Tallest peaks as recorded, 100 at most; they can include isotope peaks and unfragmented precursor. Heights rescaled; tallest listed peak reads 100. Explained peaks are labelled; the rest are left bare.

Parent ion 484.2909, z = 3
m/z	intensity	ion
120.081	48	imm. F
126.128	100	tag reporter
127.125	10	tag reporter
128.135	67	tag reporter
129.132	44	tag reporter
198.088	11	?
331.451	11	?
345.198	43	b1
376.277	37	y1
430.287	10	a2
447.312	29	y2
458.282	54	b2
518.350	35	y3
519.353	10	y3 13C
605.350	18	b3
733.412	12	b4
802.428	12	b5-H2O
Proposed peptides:
* [TMT6plex]-DIFQSIAAK[TMT6plex] [99%]
Modified residues: a TMT 6/10/11-plex tag on the N-terminus and a TMT 6/10/11-plex tag on K9 | Elemental formula: C61[13C]8H113N13[15N]2O18 | Bonds covered: 7 of 8 | Protein: 6-phosphogluconate dehydrogenase, decarboxylating (pgd, F1Q883) | Location: 183-191 | Organism: Danio rerio | Measured neutral mass: 1449.851 Da | Order not shown by the fragments: S5-I6

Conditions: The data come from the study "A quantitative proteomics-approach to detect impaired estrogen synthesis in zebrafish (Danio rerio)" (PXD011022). The sample derives from Danio rerio. Conditions of this sample: material: liver; time: 21 days exposure. The digest was prepared with trypsin. Recorded on Q Exactive.